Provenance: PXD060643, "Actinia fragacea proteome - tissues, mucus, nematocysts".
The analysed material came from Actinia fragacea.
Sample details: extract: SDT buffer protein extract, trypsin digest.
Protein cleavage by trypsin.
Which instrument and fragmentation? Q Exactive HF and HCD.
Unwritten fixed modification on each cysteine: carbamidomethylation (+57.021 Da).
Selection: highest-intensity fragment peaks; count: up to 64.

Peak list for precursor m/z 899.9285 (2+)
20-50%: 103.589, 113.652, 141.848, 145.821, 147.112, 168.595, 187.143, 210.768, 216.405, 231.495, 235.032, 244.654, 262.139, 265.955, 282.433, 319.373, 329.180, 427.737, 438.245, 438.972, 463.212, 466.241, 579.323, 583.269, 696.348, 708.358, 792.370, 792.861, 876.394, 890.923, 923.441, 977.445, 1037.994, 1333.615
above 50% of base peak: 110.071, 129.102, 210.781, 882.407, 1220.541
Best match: TINHLENTN(+0.98)QGLSNDK - weak / TINHLENTNQGLSN(+0.98)DK - very weak / TINHLENTNQ(+0.98)GLSNDK - very weak
From protein: Major antigen-like (LOC116302485, A0A6P8ILG1) | Residues: 2460-2475 | Measured neutral mass: 1797.842 Da
Fragment annotation (best match):
m/z 110.071: imm H
m/z 129.102: y(1)-H2O
m/z 147.112: y(1)
m/z 187.143: a(2)
m/z 262.139: y(2)
m/z 329.180: b(3)
m/z 438.245: a(4)
m/z 463.212: y(4)
m/z 466.241: b(4)
m/z 579.323: b(5)
m/z 708.358: b(6)
m/z 792.861: y(14) 2+
m/z 876.394: y(8)
m/z 890.923: prec-H2O 2+
m/z 923.441: b(8)
m/z 977.445: y(9)
m/z 1220.541: y(11)
m/z 1333.615: y(12)